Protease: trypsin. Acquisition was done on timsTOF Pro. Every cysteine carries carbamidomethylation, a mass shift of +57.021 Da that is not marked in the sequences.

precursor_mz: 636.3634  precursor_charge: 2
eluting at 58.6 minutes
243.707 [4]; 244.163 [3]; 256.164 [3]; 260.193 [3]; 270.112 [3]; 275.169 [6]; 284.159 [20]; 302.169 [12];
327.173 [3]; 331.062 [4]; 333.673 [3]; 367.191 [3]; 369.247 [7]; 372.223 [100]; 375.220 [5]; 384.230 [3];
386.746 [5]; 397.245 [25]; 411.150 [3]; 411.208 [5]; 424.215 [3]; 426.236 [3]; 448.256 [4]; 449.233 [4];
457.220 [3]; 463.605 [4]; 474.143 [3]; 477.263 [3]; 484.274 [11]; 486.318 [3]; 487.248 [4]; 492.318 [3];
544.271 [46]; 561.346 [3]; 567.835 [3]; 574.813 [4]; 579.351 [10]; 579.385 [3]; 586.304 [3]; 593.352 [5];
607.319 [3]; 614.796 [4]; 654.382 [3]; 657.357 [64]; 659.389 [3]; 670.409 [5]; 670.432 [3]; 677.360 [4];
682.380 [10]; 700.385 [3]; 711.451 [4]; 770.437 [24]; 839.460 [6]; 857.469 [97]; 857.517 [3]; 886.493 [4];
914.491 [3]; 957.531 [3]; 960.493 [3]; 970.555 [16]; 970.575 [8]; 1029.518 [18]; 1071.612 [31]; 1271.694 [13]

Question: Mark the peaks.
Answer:
| m/z | ion |
|---|---|
| 275.169 | y(3) |
| 372.223 | y(4) |
| 487.248 | y(5) |
| 544.271 | y(6) |
| 657.357 | y(7) |
| 770.437 | y(8) |
| 857.469 | y(9) |
| 970.555 | y(10) |
| 302.169 | b(3) |
| 839.460 | y(9)-H2O |
| 477.263 | y(10)-NH3^2+ |
| 284.159 | b(3)-H2O |
| 397.245 | b(4)-H2O |
| 484.274 | b(5)-H2O |

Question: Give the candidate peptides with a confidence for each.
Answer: TVTLSIIGDPGAK (very high)